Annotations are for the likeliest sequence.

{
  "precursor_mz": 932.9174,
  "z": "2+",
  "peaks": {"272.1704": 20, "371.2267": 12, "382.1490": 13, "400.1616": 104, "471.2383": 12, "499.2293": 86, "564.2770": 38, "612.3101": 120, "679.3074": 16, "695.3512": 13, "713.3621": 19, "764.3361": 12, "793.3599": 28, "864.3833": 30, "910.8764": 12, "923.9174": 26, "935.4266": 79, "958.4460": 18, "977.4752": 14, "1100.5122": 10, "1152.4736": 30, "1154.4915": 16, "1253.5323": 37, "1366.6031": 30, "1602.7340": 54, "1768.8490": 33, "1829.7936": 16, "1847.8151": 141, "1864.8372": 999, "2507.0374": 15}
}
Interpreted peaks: y2 (272.1704), y4 (564.2770), y5 (679.3074), y9 (1152.4736), y10 (1253.5323), y11 (1366.6031), y13 (1602.7340), b3 (400.1616), b4 (499.2293), b5 (612.3101), b6 (713.3621), b8 (958.4460), b3-H2O (382.1490), b6-H2O (695.3512), a4 (471.2383), precursor-H2O++ (923.9174), precursor (1864.8372)
Proposed peptides: {"FDHVITNMNNN(deam)YEPR": 0.95}
PTMs: deamidation on N11; Formula: C80H117N23O27S; Mass error: -0.4 ppm; Matched intensity: 80%; Stretches of unproven order: F1-D2, N7-M8, Y12-E13, P14-R15

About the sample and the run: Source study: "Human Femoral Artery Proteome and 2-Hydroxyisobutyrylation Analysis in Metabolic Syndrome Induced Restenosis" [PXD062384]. Organism: Homo sapiens. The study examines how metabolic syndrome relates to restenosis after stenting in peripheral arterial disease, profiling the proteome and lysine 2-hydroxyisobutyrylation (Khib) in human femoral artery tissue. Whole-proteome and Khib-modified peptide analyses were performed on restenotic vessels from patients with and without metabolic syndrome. The digesting enzyme was trypsin. Mass spectrometer: timsTOF Pro. Multiply charged fragments may be listed at their singly charged m/z, since the data were charge-deconvoluted.